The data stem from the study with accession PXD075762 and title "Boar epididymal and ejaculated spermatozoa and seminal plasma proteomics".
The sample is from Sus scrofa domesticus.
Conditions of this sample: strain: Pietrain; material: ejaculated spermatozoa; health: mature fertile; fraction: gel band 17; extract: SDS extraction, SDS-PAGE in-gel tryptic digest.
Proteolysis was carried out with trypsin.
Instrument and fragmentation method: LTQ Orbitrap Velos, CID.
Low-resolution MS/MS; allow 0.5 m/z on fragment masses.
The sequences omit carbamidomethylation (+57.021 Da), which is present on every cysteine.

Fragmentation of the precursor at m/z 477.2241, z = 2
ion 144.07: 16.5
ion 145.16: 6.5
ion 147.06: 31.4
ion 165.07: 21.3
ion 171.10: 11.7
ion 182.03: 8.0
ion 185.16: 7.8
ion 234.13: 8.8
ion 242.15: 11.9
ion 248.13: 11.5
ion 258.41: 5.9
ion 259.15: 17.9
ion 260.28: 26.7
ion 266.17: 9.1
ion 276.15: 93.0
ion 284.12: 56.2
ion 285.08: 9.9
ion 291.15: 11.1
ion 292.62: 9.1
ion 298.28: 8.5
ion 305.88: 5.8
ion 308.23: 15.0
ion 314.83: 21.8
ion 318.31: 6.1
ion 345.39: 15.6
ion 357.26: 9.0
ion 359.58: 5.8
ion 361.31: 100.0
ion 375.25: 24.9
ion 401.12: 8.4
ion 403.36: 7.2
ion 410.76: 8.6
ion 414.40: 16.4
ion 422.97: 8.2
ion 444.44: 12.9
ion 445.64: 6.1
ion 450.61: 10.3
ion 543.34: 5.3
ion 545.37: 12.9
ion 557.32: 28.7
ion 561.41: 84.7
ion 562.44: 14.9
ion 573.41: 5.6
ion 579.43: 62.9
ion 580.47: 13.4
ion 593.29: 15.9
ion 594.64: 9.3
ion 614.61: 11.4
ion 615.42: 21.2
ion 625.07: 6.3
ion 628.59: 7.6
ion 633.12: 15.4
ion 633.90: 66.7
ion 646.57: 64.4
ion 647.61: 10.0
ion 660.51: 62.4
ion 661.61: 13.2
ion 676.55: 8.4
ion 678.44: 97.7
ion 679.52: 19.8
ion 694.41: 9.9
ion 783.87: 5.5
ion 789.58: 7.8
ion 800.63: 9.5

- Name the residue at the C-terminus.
  K, lysine.

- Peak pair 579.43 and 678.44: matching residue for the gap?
  It works out to 99.01, which fits valine (V) (residue mass 99.07).

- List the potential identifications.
  DCVW(diox)TIK (confidence 90%)

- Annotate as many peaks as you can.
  {"147.06": "y1", "248.13": "a2", "260.28": "y2", "276.15": "b2", "357.26": "b3-H2O", "361.31": "y3", "375.25": "b3", "579.43": "y4", "580.47": "y4 13C", "593.29": "b4", "678.44": "y5", "679.52": "y5 13C", "694.41": "b5"}

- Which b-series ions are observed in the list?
  b2, b3, b4 and b5.

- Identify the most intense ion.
  The peak at m/z 361.31 is assigned to y3, which represents the last 3 residues (TIK), charge 1+.